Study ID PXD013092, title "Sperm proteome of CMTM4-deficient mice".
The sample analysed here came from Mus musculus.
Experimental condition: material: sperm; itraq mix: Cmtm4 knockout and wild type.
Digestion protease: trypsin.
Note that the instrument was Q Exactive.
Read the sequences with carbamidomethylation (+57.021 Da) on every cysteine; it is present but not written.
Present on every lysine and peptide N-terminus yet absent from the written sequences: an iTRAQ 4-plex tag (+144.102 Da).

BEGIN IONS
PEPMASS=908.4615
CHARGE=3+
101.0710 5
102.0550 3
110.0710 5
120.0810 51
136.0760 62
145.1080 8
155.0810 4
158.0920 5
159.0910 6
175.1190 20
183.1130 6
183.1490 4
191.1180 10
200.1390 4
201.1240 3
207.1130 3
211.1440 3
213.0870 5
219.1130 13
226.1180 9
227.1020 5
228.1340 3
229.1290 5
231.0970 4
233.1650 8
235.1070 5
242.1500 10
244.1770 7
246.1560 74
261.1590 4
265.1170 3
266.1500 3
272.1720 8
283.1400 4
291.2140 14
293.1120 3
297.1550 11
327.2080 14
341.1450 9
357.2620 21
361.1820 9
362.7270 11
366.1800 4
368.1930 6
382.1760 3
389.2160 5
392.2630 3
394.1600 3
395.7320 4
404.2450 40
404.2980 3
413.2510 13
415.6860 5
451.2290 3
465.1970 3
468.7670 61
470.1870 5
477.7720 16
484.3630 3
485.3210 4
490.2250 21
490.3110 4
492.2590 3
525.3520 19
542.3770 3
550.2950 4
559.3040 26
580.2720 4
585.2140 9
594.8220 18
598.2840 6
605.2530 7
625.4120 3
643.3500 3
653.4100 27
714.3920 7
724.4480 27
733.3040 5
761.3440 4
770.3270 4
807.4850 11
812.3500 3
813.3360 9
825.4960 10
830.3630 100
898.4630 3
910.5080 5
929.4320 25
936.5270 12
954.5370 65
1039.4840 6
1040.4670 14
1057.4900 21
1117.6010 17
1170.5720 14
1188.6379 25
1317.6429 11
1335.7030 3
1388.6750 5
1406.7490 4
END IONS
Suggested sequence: VLPAQATEYAFAFIQVPQDEDAR, probability 99%
Mods: only the fixed ones | Formula: C121[13C]3H187N30[15N]O38 | Calculated mass: 2722.3724 Da | Precursor mass error: -3.6 ppm | Share of listed intensity explained: 73% | Bonds covered: 21 of 22 | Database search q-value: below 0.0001 | Protein match: Staphylococcal nuclease domain-containing protein 1 (Snd1, Q78PY7) | Position in protein: 788-810 | Taxon: Mus musculus | Measured neutral mass: 2722.363 Da
Interpreted peaks: {"y1 +R": 175.12, "y2 +A": 246.16, "y3 +D": 361.18, "y4 +E": 490.23, "y5 +D": 605.25, "y6 +Q": 733.30, "y7 +P": 830.36, "y7^2": 415.69, "y8 +V": 929.43, "y9 +Q": 1057.49, "y10 +I": 1170.57, "y11 +F": 1317.64, "y12 +A": 1388.68, "b1 +V": 244.18, "b2 +L": 357.26, "b4 +PA": 525.35, "b5 +Q": 653.41, "b6 +A": 724.45, "b7 +T": 825.50, "b8 +E": 954.54, "b9 +Y": 1117.60, "b10 +A": 1188.64, "b11 +F": 1335.70, "b12 +A": 1406.75, "y1-NH3": 158.09, "y2-NH3": 229.13, "y7-H2O": 812.35, "y7-NH3": 813.34, "y9-H2O": 1039.48, "y9-NH3": 1040.47, "b7-H2O": 807.49, "b8-H2O": 936.53, "a5": 625.41, "internal LP-CO": 183.15, "internal AF-CO": 191.12, "internal QV-CO": 200.14, "internal YA-CO": 207.11, "internal LP": 211.14, "internal TE-H2O": 213.09, "internal AF": 219.11, "internal PQ": 226.12, "internal QV": 228.13, "internal TE": 231.10, "internal FI-CO": 233.17, "internal YA": 235.11, "internal IQ": 242.15, "internal FI": 261.16, "internal EY-CO": 265.12, "internal EY": 293.11, "internal PAQ": 297.16, "internal PQD": 341.15, "internal FAF": 366.18, "internal PAQA": 368.19, "internal YAF": 382.18, "internal FIQ": 389.22, "internal TEY": 394.16, "internal ATEY": 465.20, "internal PQDE": 470.19, "internal PQDED": 585.21, "internal PAQATE": 598.28, "imm Q": 101.07, "imm E": 102.06, "imm F": 120.08, "imm Y": 136.08, "tag ion": 145.11}